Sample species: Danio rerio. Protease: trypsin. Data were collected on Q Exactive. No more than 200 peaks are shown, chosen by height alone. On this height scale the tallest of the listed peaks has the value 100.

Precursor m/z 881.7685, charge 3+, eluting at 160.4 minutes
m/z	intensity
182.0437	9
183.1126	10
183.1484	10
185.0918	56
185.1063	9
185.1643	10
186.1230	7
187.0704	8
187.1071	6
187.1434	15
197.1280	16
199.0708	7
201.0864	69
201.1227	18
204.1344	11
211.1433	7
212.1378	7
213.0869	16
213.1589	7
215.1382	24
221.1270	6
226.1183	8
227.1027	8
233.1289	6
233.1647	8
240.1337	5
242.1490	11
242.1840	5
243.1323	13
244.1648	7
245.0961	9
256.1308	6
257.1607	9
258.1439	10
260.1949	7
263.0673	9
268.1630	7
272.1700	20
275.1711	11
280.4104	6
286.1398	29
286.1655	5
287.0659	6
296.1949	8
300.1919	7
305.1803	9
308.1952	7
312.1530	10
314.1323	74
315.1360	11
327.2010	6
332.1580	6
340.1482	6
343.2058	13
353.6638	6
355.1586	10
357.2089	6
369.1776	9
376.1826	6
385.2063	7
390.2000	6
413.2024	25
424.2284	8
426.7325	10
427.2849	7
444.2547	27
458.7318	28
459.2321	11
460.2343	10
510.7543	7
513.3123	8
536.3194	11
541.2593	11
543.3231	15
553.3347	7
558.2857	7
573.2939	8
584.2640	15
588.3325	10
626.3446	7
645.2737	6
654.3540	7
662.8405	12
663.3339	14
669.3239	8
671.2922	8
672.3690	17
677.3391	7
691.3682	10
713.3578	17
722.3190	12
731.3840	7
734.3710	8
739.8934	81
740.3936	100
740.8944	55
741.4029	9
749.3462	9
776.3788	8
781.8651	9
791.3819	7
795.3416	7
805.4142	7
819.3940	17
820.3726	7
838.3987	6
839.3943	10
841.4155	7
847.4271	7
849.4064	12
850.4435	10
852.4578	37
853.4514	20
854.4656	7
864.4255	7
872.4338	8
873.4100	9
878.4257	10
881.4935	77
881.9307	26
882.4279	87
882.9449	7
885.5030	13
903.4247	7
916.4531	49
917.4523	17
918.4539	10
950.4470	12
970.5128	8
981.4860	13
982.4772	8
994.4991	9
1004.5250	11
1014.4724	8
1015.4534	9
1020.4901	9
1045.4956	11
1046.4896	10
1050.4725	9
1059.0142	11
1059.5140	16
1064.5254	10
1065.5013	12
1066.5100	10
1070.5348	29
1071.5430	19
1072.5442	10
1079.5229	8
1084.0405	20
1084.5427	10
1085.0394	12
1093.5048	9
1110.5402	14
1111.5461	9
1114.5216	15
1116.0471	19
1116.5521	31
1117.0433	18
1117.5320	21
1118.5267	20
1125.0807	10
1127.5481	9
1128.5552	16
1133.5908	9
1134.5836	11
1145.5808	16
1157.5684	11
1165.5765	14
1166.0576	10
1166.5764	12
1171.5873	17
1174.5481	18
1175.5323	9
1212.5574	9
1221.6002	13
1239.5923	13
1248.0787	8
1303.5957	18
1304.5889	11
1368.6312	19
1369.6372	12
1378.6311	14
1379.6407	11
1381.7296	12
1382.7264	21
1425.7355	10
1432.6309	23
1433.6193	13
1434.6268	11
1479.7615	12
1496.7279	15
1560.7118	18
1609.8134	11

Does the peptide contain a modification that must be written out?
Yes; acetylation on the N-terminus and oxidation on M18.

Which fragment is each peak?
| m/z | ion |
|---|---|
| 314.1323 | b3 |
| 185.0918 | b2 |
| 916.4531 | y8 |
| 852.4578 | y8-CH4SO |
| 1116.5521 | y20^2+ isotope |
| 286.1398 | a3 |
| 458.7318 | y8^2+ |
| 444.2547 | y4 |
| 413.2024 | b4 |
| 1432.6309 | y12 |
| 1084.0405 | y20-CH4SO^2+ |
| 272.1700 | y2 |
| 1368.6312 | y12-CH4SO |
| 1116.0471 | y20^2+ |
| 1174.5481 | y10 |
| 1560.7118 | y13 |
| 1303.5957 | y11 |
| 819.3940 | y7 |
| 917.4523 | y8 isotope |
| 672.3690 | y6 |
| 1059.5140 | y19^2+ isotope |
| 584.2640 | b6 |
| 1496.7279 | y13-CH4SO |
| 543.3231 | y5 |
| 1110.5402 | y10-CH4SO |
| 1165.5765 | y21^2+ |
| 343.2058 | y3 |
| 1221.6002 | y22-NH3^2+ |
| 1085.0394 | y20-CH4SO^2+ 2nd isotope |
| 1369.6372 | y12-CH4SO isotope |
| 1045.4956 | y9 |
| 315.1360 | b3 isotope |
| 1059.0142 | y19^2+ |
| 1304.5889 | y11 isotope |
| 459.2321 | y8^2+ isotope |
| 918.4539 | y8 2nd isotope |
| 426.7325 | y8-CH4SO^2+ |
| 839.3943 | b9-H2O |
| 1084.5427 | y20-CH4SO^2+ isotope |
| 1046.4896 | y9 isotope |
| 1111.5461 | y10-CH4SO isotope |
| 671.2922 | b7 |
| 654.3540 | y6-H2O |
| 791.3819 | b15-NH3^2+ |
| 300.1919 | SVL internal |
| 864.4255 | b16^2+ |

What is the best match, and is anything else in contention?
[Acetyl]-AAEVNGSSVLLKEEEEPM[Oxidation]EVTAPR
Reliability: 99%
Looks chimeric with: VGEVTYVEHLMDGEGK, charge 2, m/z 881.92; its peaks: y2 204.1344, b4 385.2063, y4 390.2000, y7 749.3462, y9 1015.4534, y10 1114.5216, y12 1378.6311